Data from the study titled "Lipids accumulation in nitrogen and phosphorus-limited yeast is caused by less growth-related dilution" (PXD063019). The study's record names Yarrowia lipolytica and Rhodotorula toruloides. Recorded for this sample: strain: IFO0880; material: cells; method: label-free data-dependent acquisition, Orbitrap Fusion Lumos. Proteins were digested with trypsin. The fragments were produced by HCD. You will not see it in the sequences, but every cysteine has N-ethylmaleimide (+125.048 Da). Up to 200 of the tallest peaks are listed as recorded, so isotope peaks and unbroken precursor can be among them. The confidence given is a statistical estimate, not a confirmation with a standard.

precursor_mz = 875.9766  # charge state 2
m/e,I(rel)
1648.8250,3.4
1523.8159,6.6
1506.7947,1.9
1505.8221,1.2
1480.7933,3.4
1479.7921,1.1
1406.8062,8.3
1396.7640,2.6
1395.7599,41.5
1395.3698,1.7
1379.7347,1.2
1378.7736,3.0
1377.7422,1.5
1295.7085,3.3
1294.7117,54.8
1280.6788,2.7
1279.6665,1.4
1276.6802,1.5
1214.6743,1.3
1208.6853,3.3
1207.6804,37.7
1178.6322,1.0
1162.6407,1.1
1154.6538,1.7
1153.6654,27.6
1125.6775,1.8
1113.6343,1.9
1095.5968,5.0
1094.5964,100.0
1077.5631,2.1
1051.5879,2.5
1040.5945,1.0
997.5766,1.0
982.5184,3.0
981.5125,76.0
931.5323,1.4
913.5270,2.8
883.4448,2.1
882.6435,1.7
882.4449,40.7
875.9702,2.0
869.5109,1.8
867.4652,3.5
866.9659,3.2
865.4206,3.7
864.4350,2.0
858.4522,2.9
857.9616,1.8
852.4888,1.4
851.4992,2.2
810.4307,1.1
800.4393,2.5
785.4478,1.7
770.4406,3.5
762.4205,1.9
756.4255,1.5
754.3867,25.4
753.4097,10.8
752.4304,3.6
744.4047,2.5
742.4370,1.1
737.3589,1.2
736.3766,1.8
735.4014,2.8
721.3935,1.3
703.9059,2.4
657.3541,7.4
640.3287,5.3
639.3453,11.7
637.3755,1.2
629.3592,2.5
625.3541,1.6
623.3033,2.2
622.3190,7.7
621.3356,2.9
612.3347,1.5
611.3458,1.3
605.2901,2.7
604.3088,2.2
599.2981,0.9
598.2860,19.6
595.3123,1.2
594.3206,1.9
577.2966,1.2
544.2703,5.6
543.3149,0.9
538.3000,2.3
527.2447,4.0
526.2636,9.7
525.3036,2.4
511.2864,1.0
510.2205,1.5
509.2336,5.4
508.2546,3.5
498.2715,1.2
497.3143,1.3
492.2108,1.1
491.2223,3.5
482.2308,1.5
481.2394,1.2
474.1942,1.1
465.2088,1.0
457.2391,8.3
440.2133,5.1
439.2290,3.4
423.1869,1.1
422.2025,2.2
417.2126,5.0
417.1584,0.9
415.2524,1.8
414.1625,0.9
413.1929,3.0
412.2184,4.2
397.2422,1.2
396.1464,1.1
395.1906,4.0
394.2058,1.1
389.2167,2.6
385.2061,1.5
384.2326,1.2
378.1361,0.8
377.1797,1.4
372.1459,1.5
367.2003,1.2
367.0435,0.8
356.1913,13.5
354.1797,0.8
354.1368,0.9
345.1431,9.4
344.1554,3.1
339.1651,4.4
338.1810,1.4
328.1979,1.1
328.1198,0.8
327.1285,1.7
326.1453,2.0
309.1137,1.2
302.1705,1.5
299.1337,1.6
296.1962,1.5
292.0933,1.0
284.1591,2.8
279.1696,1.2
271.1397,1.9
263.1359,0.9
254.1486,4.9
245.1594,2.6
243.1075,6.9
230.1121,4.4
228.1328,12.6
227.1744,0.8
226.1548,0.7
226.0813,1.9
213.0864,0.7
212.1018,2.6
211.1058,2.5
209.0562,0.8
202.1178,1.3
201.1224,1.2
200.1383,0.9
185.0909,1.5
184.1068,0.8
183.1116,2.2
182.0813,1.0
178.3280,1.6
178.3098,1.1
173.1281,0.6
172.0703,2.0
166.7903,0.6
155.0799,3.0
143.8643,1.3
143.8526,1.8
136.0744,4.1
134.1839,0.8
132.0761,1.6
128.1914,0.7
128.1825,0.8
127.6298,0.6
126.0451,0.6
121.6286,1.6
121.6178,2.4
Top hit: LNQTSIIVQRPGVYY
Assignment confidence: 99%
Close rivals: none
Modifications: none | Chemical formula: C80H127N21O23 | Mass error: -1.6 ppm | Matched intensity: 78% | Cleavages seen: 11 of 14 | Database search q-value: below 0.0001 | Measured neutral mass: 1749.939 Da
Matched peaks: y1 at 182.0813; y2 at 345.1431; y5 at 598.2860; y6 at 754.3867; y7 at 882.4449; y8 at 981.5125; y9 at 1094.5964; y10 at 1207.6804; y11 at 1294.7117; y12 at 1395.7599; y13 at 1523.8159; b2 at 228.1328; b3 at 356.1913; b4 at 457.2391; b5 at 544.2703; b6 at 657.3541; b7 at 770.4406; b8 at 869.5109; b10 at 1153.6654; b13 at 1406.8062; b13(2+) at 703.9059; y6-NH3 at 737.3589; y7-NH3 at 865.4206; y9-NH3 at 1077.5631; y12-H2O at 1377.7422; y13-NH3 at 1506.7947; y14-H2O(2+) at 810.4307; b2-NH3 at 211.1058; b3-H2O at 338.1810; b3-NH3 at 339.1651; b4-H2O at 439.2290; b4-NH3 at 440.2133; b5-H2O at 526.2636; b5-NH3 at 527.2447; b6-H2O at 639.3453; b6-NH3 at 640.3287; b7-H2O at 752.4304; b7-NH3 at 753.4097; b8-H2O at 851.4992; a2 at 200.1383; a3 at 328.1979; a6 at 629.3592; a10 at 1125.6775; p-H2O(2+) at 866.9659; p(2+) at 875.9702; PG internal at 155.0799; SI-CO internal at 173.1281; SI-H2O internal at 183.1116; SI internal at 201.1224; QT-CO internal at 202.1178; QT-H2O internal at 212.1018; II internal at 227.1744; QT internal at 230.1121; NQ internal at 243.1075; PGV internal at 254.1486; VY internal at 263.1359; TSI-H2O internal at 284.1591; TSI internal at 302.1705; NQT-H2O internal at 326.1453; NQT internal at 344.1554; VQR internal at 384.2326; TSII internal at 415.2524; PGVY internal at 417.2126; IVQR internal at 497.3143; imm(Y) at 136.0744; p-H2O(2+) iso1 at 867.4652; y7 iso1 at 883.4448; y8 iso1 at 982.5184; y9 iso1 at 1095.5968; y10 iso1 at 1208.6853; y11 iso1 at 1295.7085; y12 iso1 at 1396.7640